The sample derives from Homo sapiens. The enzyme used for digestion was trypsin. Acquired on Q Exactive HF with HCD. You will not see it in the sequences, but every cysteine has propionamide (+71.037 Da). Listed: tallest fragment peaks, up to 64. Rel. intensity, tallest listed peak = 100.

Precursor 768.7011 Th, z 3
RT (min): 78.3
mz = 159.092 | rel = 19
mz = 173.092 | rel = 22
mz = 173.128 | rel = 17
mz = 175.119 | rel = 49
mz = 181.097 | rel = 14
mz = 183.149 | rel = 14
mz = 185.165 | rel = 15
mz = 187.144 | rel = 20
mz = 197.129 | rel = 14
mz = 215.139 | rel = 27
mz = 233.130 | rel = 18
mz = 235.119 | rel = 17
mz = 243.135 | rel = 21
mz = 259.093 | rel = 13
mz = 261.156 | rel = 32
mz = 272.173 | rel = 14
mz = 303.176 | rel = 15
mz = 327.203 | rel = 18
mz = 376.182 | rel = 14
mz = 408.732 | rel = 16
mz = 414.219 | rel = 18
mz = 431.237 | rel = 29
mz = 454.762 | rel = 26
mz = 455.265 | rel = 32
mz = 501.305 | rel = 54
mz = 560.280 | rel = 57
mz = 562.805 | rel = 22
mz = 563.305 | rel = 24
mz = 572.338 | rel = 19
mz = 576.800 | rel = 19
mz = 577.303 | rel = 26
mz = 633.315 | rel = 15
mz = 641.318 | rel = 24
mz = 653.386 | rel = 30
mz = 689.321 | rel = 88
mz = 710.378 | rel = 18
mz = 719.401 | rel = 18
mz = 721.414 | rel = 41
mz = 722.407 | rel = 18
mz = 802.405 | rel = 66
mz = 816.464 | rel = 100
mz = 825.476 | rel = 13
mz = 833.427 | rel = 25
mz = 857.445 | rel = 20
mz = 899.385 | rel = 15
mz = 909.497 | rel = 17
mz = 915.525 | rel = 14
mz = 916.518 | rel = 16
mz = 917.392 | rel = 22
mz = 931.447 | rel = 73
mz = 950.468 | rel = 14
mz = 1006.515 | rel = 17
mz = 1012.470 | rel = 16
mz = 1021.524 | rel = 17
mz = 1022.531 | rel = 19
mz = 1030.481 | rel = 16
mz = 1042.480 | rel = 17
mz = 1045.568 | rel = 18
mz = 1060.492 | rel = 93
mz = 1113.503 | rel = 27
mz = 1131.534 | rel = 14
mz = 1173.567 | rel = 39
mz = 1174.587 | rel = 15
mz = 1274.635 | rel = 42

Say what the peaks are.
1060.492 -> y_8; 689.321 -> y_5; 931.447 -> y_7; 802.405 -> y_6; 560.280 -> y_4; 175.119 -> y_1; 1274.635 -> y_10; 1173.567 -> y_9; 431.237 -> y_3; 215.139 -> internal LT; 1113.503 -> b_12-H2O; 917.392 -> b_10; 173.092 -> b_2; 243.135 -> internal LE; 187.144 -> internal LT-CO; 1042.480 -> y_8-H2O; 1030.481 -> b_11; 1012.470 -> b_11-H2O; 303.176 -> y_2; 899.385 -> b_10-H2O; 197.129 -> internal LT-H2O; 259.093 -> internal EE

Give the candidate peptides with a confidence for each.
TASGAVDEDALTLEELEEQQR
ID confidence: 99%

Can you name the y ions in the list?
y1, y2, y3, y4, y5, y6, y7, y8, y9 and y10.